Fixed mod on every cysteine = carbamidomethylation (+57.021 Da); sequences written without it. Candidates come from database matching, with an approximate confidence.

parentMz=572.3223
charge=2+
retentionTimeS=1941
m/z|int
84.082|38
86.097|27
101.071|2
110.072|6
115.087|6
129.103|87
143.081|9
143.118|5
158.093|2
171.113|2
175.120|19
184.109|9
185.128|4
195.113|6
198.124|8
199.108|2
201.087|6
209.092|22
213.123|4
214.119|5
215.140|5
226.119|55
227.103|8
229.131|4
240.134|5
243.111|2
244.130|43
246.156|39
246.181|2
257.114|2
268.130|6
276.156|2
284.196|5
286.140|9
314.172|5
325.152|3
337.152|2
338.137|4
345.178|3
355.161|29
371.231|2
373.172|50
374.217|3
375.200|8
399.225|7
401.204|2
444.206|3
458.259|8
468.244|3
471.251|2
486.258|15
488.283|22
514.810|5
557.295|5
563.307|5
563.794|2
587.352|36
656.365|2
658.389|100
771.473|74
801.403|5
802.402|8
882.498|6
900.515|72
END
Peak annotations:
- y6+, 658.39
- y7+, 771.47
- y8+, 900.52
- b2-H2O+, 226.12
- b3+, 373.17
- b2+, 244.13
- y2+, 246.16
- Imm-K-NH3, 84.08
- y5+, 587.35
- b3-H2O+, 355.16
- Imm-L/I, 86.10
- y4+, 488.28
- y1+, 175.12
- b4+, 486.26
- y3+, 375.20
- a4+, 458.26
- b2-NH3+, 227.10
- y8-H2O+, 882.50
- int. EA, 201.09
- y9++, 514.81
- int. IAV, 284.20
- b5+, 557.30
- int. AV-CO, 143.12
- int. EIA, 314.17
- y2-NH3+, 229.13
- int. IA, 185.13
- b4-H2O+, 468.24
- a3+, 345.18
- int. AV, 171.11
- int. KEI, 371.23
- b6+, 656.37
- y1-NH3+, 158.09
Plausible peptides: {"DKEIAVIEAR": 0.99}
Modifications: none; Formula: C49H86N14O17; Calculated mass: 1142.6295 Da; Matched intensity: 74%; Bond coverage: 9 of 9; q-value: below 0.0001; Neutral mass: 1142.630 Da

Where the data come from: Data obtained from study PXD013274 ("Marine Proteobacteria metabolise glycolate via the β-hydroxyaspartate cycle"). This one is from Paracoccus denitrificans PD1222. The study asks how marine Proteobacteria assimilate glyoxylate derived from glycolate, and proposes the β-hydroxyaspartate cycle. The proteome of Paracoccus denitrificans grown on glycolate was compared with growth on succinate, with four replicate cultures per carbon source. Recorded for this sample: strain: PD1222; material: cells; time: mid-exponential phase; extract: SDS lysate, tryptic peptides (SP3). Peptides were generated by digestion with trypsin. MS used: Q Exactive.